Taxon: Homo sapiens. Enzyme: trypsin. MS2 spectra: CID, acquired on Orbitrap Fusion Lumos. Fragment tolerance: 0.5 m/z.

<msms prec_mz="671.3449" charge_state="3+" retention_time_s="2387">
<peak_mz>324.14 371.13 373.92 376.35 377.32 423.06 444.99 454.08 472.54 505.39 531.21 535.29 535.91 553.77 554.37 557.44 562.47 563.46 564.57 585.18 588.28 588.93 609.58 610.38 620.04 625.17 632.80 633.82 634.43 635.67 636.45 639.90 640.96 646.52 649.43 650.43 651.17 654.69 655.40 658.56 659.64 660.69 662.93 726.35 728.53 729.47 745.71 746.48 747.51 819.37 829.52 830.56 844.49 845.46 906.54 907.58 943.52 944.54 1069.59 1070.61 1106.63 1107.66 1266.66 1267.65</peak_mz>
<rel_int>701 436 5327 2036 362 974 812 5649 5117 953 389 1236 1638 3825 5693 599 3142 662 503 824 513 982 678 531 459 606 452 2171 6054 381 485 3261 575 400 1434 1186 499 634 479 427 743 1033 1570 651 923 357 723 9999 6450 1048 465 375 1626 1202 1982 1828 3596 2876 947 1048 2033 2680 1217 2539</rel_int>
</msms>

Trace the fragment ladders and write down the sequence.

From precursor m/z 671.3449 and charge 3+, the neutral mass comes to 2011.013 Da.

y series | from C-terminus | start H2O + H+ (19.018):
y1 376.35: +357.33 = K(+229.16)
y2 505.39: +129.04 = E
y3 562.47: +57.08 = G
y4 649.43: +86.96 = S
y5 746.48: +97.05 = P
y6 906.54: +160.06 = C(+57.02)
y7 1069.59: +163.05 = Y
The gap from the last y ion to the whole peptide (MH+) is 942.43, which corresponds to an unresolved gap

b fragments, read from the N-terminus, starting with one proton (1.007):
b? 557.44: +556.43 = an unresolved gap
b? 658.56: +101.12 = T
b? 844.49: +185.93 = a gap that could be W, or A + D, or E + G, or S + V
b? 943.52: +99.03 = V
b? 1106.63: +163.11 = Y
b? 1266.66: +160.03 = C(+57.02)

So far the sequence reads [556.43]T[185.93]VYC[Carbamidomethyl]PSGEK[TMT6plex], with masses in place of the unread parts.

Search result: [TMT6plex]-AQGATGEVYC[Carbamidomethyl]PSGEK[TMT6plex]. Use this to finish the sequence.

[TMT6plex]-AQGA accounts for the 556.43 gap (calc. 556.317).
GE accounts for the 185.93 gap (calc. 186.064).
Its calculated mass is 2011.009 Da, and the precursor gives 2011.013.

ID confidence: 0.99
Annotated peaks:
376.35  y1
505.39  y2
562.47  y3
649.43  y4
746.48  y5
373.92  y5^2+
906.54  y6
454.08  y6^2+
1069.59  y7
535.29  y7^2+
585.18  y8^2+
728.53  y11^2+
557.44  b4
658.56  b5
844.49  b7
423.06  b7^2+
943.52  b8
472.54  b8^2+
1106.63  b9
553.77  b9^2+
1266.66  b10
633.82  b10^2+
819.37  b14^2+
377.32  y1 isotope
563.46  y3 isotope